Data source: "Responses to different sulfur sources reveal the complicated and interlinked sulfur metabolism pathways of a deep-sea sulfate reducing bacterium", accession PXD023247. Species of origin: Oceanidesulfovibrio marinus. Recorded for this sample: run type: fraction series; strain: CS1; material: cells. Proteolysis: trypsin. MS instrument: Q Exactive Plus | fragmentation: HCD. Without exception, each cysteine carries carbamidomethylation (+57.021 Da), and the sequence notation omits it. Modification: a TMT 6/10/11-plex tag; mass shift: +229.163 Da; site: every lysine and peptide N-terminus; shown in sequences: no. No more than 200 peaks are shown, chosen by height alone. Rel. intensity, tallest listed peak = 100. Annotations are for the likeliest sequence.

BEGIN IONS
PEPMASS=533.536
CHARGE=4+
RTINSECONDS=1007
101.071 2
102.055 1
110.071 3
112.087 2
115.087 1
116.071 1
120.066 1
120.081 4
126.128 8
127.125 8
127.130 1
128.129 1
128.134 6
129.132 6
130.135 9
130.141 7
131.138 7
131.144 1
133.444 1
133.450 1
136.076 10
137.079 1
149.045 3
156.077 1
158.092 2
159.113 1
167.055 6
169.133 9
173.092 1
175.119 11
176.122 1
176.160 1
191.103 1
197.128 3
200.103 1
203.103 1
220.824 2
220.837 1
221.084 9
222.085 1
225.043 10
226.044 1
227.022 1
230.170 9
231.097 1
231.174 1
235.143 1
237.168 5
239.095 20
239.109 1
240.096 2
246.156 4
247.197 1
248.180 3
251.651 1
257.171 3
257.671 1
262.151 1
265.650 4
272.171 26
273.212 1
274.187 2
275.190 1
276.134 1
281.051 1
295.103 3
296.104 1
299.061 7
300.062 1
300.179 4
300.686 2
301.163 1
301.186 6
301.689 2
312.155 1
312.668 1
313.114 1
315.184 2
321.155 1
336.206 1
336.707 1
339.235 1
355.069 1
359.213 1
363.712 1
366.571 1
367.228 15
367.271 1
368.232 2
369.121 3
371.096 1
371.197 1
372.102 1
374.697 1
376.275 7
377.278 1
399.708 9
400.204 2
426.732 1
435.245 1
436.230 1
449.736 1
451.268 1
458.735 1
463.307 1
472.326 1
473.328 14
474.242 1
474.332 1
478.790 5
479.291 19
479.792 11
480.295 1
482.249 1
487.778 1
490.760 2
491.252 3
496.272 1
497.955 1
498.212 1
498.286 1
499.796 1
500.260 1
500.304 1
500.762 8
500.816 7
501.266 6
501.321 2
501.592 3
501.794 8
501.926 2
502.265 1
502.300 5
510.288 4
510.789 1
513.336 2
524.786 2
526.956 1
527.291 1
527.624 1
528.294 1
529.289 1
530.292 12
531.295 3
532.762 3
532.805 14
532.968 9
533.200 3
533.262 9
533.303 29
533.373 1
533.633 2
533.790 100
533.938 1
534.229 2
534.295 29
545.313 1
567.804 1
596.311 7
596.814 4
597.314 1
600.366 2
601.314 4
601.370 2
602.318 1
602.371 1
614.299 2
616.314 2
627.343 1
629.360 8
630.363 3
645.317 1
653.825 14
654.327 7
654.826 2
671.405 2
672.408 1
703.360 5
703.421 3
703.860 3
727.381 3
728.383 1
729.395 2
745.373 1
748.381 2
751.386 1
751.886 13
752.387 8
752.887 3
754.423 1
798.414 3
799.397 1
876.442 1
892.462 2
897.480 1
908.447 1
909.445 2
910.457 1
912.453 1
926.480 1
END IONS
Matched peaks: E immonium = 102.055, H immonium = 110.071, R-NH3 immonium = 112.087, reporter ion = 126.128, reporter ion = 127.125, reporter ion = 127.130, reporter ion = 128.129, reporter ion = 128.134, reporter ion = 129.132, reporter ion = 130.135, reporter ion = 130.141, reporter ion = 131.138, reporter ion = 131.144, Y immonium = 136.076, Y immonium 13C = 137.079, y(1)-NH3 = 158.092, y(1) = 175.119, y(1) 13C = 176.122, tag ion = 230.170, tag ion 13C = 231.174, y(2) = 246.156, b(2)++ = 265.650, int PVD = 312.155, b(3)++ = 315.184, a(1) = 339.235, b(4)++ = 363.712, b(1) = 367.228, b(1) 13C = 368.232, y(12)+++ = 501.592, y(12)+++ 13C = 501.926, y(12)+++ 13C2 = 502.265, y(7)++ = 510.288, y(7)++ 13C = 510.789, b(2) = 530.292, b(2) 13C = 531.295, y(8)++ = 567.804, y(9)++ = 596.311, y(9)++ 13C = 596.814, y(9)++ 13C2 = 597.314, b(3) = 629.360, b(3) 13C = 630.363, y(10)-NH3++ = 645.317, y(10)++ = 653.825, y(10)++ 13C = 654.327, y(10)++ 13C2 = 654.826, y(11)++ = 703.360, y(11)++ 13C = 703.860, y(12)++ = 751.886, y(12)++ 13C = 752.387, y(12)++ 13C2 = 752.887
Assignment: HYVPVDGDKEASEAR
Conf.: 99%
Chemical formula: C87[13C]8H149N23[15N]2O30 | Calculated monoisotopic mass: 2130.1111 Da | Matched intensity: 29% | Protein match: Formyltetrahydrofolate deformylase (purU, A0A6P1ZM78) | Protein's organism: Oceanidesulfovibrio marinus